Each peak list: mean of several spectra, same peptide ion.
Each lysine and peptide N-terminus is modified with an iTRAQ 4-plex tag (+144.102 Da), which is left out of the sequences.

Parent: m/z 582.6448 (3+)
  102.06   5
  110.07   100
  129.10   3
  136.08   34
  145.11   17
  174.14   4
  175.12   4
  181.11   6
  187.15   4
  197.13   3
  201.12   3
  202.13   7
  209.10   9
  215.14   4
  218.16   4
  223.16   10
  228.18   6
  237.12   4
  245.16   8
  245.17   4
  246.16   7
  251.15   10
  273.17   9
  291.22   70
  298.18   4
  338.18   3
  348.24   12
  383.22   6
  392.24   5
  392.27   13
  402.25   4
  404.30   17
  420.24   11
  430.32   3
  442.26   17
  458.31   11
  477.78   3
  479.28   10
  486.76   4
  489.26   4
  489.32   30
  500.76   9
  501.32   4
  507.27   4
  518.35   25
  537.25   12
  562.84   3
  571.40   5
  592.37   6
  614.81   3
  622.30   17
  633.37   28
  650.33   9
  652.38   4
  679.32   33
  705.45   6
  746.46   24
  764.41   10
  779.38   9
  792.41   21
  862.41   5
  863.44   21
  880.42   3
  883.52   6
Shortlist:
#1 DYNLETLTYPTK (prob. 99%)
Formula: C74[13C]6H124N16[15N]2O25
Matched intensity: 29%
Order not shown by the fragments: D1-N3, L7-T8
Interpreted peaks: 102.06 -> imm. E; 136.08 -> imm. Y; 145.11 -> cleaved tag; 245.16 -> y(3)++; 291.22 -> y(1); 392.27 -> y(2); 489.32 -> y(3); 537.25 -> b(3); 650.33 -> b(4); 652.38 -> y(4); 779.38 -> b(5); 862.41 -> b(6)-H2O; 880.42 -> b(6)

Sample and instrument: Sample organism: Plasmodium falciparum. The peptide ions were fragmented by HCD.